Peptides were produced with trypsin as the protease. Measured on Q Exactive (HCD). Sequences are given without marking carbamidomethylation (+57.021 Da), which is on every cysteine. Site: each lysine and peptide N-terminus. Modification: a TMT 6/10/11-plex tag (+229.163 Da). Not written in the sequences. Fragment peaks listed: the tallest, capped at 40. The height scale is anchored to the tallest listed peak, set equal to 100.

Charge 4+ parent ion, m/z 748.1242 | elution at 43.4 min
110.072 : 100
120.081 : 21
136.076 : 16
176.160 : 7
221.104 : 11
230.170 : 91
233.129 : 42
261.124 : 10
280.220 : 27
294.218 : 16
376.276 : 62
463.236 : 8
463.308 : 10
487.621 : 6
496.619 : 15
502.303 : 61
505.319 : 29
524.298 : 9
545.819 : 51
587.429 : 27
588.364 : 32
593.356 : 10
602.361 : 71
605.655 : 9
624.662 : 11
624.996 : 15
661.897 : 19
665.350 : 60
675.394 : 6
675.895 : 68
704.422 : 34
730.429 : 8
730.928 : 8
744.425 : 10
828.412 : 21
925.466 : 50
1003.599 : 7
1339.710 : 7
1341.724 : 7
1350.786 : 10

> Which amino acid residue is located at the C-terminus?
K (lysine).

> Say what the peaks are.
y(1) +K = 376.28 | y(2) +E = 505.32 | y(3) +C = 665.35 | y(4) +Y = 828.41 | y(5) +P = 925.47 | y(5)^2+ = 463.24 | b(1) +K = 587.43 | b(1)^2+ = 294.22 | b(5) = 1003.60 | b(5)^2+ = 502.30 | b(6)^2+ +S = 545.82 | b(7)^2+ +L = 602.36 | b(8) +F = 1350.79 | b(8)^2+ = 675.90 | b(9)^2+ +H = 744.43 | b(9)^3+ = 496.62 | b(7)-H2O^2+ = 593.36 | internal-PY-CO = 233.13 | internal-PY = 261.12 | imm H = 110.07 | imm F = 120.08 | imm Y = 136.08 | intact tag = 230.17

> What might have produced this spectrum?
KPFGN[+0.9840]SLFHM[+15.9949]EDGEPYCEK (prob. 0.95)

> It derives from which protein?
LIM domain-binding protein 3 (Ldb3, Q9JKS4), residues 637 to 655.

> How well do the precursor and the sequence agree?
Theory gives m/z 748.1224; the error is then +2.4 ppm.